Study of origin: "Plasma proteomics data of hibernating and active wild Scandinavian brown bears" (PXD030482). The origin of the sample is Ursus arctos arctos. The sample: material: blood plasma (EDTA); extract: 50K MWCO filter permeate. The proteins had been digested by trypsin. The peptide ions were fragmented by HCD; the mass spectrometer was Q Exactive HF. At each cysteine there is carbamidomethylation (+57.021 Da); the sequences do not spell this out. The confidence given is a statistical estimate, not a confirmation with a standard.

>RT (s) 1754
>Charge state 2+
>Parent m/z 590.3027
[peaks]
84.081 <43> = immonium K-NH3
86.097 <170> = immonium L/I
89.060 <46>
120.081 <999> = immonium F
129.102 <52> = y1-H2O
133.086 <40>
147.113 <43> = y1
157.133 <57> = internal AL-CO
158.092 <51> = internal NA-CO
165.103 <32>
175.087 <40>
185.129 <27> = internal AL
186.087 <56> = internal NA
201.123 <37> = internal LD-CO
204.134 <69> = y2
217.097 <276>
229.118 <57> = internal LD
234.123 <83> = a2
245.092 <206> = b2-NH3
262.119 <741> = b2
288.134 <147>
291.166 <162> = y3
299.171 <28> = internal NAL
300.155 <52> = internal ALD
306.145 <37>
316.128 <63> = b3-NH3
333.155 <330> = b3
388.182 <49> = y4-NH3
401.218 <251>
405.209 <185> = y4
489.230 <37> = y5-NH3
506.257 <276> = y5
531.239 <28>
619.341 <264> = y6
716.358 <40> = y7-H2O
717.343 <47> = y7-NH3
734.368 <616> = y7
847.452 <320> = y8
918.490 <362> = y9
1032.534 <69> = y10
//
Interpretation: FNALDLTNSGK
Reliability: near certain, 99%
PTMs: none | Formula: C51H82N14O18 | Theoretical neutral mass: 1178.5932 Da | Precursor error: -2.0 ppm | Share of listed intensity explained: 86% | Bonds covered: 10 of 10 | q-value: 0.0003 | Neutral mass: 1178.591 Da